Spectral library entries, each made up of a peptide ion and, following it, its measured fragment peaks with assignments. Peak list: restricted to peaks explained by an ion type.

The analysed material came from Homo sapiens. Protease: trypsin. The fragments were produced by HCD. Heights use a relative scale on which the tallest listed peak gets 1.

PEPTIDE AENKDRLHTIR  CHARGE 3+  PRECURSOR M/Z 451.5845
(102.055) 0.40 immonium E
(110.071) 0.26 immonium H
(173.092) 0.72 a2
(175.118) 0.48 y1
(201.086) 0.31 b2
(263.657) 0.06 y4 2+
(384.890) 0.18 y9 3+
(389.249) 0.20 y3
(398.250) 0.33 y6 2+
(445.908) 0.09 precursor-NH3 3+
(455.762) 0.31 y7 2+
(519.810) 0.32 y8 2+
(526.308) 0.10 y4
(568.319) 0.24 y9-NH3 2+
(576.831) 1.00 y9 2+
(632.346) 0.08 y10-H2O 2+
(632.843) 0.13 y10-NH3 2+
(639.391) 0.07 y5
(641.352) 0.23 y10 2+
Assignment confidence: 99%